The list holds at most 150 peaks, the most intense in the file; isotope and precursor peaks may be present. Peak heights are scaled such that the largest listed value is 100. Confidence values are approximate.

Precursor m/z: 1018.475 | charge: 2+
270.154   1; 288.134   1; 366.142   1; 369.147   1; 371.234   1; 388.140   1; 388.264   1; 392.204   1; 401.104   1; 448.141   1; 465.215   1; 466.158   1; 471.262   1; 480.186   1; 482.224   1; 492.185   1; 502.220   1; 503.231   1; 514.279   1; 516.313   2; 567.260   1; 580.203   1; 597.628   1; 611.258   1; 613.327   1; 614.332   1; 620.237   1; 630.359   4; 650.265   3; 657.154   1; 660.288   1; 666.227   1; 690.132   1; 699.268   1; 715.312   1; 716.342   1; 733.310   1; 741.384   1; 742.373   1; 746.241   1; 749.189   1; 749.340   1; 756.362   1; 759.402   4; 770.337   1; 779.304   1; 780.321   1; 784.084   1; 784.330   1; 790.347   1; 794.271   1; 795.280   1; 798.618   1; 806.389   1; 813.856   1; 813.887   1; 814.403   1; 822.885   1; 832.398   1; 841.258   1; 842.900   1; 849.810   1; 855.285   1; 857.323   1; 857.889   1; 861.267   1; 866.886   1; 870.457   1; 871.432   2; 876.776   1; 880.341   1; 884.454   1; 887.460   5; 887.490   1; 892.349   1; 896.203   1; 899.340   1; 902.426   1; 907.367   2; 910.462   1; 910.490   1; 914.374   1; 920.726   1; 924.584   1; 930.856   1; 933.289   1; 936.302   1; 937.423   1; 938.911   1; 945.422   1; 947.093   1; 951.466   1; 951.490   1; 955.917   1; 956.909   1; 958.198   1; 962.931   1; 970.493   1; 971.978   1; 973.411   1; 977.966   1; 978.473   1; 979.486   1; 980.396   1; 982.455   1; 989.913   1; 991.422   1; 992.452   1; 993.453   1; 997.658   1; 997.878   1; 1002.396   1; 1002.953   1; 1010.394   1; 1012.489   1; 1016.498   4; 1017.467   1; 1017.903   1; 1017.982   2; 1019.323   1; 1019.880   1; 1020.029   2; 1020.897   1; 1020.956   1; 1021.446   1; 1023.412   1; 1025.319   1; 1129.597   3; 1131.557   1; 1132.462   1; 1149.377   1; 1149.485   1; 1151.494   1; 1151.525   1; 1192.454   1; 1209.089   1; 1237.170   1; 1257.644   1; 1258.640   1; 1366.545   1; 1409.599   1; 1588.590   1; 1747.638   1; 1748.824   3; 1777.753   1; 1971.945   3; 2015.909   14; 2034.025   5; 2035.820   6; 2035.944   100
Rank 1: LC[Propionamide]SQM[Oxidation]EQLEQENQQLK
Probability: 99%
Other possibilities: none close
Molecular formula: C82H138N24O32S2 | Share of listed intensity explained: 59% | Backbone bonds with an ion: 11 of 15 | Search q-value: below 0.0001 | Protein's organism: Homo sapiens | Precursor neutral mass: 2034.935 Da
Peak annotations: 288.134 b2, 371.234 y3-NH3, 388.264 y3, 503.231 b4, 516.313 y4, 613.327 y5-NH3, 614.332 y5-NH3 M+1, 630.359 y5, 650.265 b5, 715.312 b6-CH4SO, 741.384 y6-H2O, 742.373 y6-NH3, 759.402 y6, 779.304 b6, 822.885 y13-NH3(2+), 887.460 y7, 907.367 b7, 1016.498 y8, 1129.597 y9, 1132.462 b9-NH3, 1149.485 b9, 1257.644 y10, 1748.824 y14, 2035.944 p

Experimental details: Organism: Homo sapiens. Sample details: material: cerebral cortex; clinical group: chronic traumatic encephalopathy; extract: sarkosyl-insoluble fraction. Digestion was done with trypsin. The mass spectrometer was timsTOF Pro.